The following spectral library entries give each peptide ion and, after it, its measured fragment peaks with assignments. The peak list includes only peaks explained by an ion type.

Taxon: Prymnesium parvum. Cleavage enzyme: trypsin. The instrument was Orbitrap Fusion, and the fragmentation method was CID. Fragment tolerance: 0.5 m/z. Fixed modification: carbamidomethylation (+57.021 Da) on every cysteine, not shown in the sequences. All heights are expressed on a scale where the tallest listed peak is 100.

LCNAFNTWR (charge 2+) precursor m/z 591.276
m/z = 257.1, ab = 9, label = b2-NH3+; m/z = 274.1, ab = 38, label = b2+; m/z = 361.2, ab = 15, label = y2+; m/z = 388.2, ab = 8, label = b3+; m/z = 459.2, ab = 21, label = b4+; m/z = 462.3, ab = 14, label = y3+; m/z = 534.9, ab = 7, label = y8++; m/z = 576.3, ab = 26, label = y4+
m/z = 577.4, ab = 7, label = y4+ 13C; m/z = 582.7, ab = 48, label = p-H2O++; m/z = 720.3, ab = 8, label = b6+; m/z = 723.5, ab = 31, label = y5+; m/z = 724.3, ab = 13, label = y5+ 13C; m/z = 794.4, ab = 13, label = y6+; m/z = 795.4, ab = 9, label = y6+ 13C; m/z = 804.5, ab = 7, label = b7-NH3+
m/z = 908.4, ab = 100, label = y7+; m/z = 909.5, ab = 35, label = y7+ 13C
Conf.: very strong, 99%